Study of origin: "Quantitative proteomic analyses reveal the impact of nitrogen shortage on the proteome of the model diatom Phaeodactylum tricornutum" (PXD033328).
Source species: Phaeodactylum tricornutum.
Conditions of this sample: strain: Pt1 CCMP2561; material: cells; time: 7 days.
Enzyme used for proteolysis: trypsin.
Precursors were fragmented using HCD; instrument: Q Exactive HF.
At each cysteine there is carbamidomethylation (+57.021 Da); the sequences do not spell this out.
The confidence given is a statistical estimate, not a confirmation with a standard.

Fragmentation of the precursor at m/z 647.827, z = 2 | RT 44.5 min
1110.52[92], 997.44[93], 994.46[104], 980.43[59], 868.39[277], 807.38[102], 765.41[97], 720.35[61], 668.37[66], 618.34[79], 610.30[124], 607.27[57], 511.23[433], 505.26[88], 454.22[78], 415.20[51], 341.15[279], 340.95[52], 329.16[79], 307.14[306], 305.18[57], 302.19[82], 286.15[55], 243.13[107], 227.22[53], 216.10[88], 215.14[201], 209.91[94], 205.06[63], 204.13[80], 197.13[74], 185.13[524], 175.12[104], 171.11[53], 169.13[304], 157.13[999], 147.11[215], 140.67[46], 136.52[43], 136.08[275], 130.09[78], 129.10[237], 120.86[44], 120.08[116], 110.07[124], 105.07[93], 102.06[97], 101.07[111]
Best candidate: AILEGSNVGFCK, 99%
PTMs: only the fixed ones; Molecular formula: C56H91N15O18S; Calculated monoisotopic mass: 1293.6387 Da; Intensity explained: 57%; Bond coverage: 8 of 11; Protein match: Uncharacterized protein (PTTT1_LOCUS37739, A0A8J9T1S9); Taxon: Phaeodactylum tricornutum; Observed mass: 1293.639 Da; Order not shown by the fragments: A1-I2, G5-N7
Labelled peaks:
y1	147.11
y2	307.14
y3	454.22
y4	511.23
y5	610.30
y8	868.39
y9	997.44
y10	1110.52
b2	185.13
y1-H2O	129.10
y1-NH3	130.09
a2	157.13
internal LE-CO	215.14
internal LE	243.13
imm E	102.06
imm F	120.08